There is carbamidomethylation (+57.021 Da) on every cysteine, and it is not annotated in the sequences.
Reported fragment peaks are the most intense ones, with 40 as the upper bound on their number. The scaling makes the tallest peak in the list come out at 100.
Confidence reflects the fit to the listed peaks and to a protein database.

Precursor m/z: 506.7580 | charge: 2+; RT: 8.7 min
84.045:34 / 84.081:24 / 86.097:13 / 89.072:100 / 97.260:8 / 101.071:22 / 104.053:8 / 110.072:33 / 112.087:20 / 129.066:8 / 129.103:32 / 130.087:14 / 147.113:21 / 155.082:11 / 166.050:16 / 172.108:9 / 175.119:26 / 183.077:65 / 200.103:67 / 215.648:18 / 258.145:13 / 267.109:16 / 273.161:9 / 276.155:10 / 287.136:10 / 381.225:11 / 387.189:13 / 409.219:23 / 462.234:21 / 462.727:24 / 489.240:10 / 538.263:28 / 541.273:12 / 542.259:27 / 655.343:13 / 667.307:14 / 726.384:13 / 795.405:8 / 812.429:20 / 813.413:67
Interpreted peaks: 84.05: immonium E-18, 84.08: immonium K-17, 86.10: immonium L/I, 101.07: immonium Q, 110.07: immonium H, 129.10: y1-18, 130.09: y1-17, 147.11: y1, 172.11: a2, 183.08: b2-17, 200.10: b2, 258.15: y2-18, 267.11: internal HE, 276.16: y2, 287.14: b3, 387.19: y3-18, 409.22: internal SALH, 462.23: y8-18^2, 462.73: y8-17^2, 542.26: y4, 655.34: y5, 726.38: y6, 795.41: y7-18, 813.41: y7
Sequences that fit:
1. AQSALHEQ(deam)K - 99%
Monoisotopic mass: 1011.4985 Da | Error: +2.9 ppm | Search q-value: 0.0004 | Observed mass: 1011.501 Da | Residues the ladder does not order: A1-Q2, H6-E7

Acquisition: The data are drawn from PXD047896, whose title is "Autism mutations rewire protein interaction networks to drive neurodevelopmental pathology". Species sampled: Homo sapiens. The sample: method: Orbitrap Fusion Lumos, label-free. Proteolytic enzyme: trypsin. Fragmentation mode: HCD.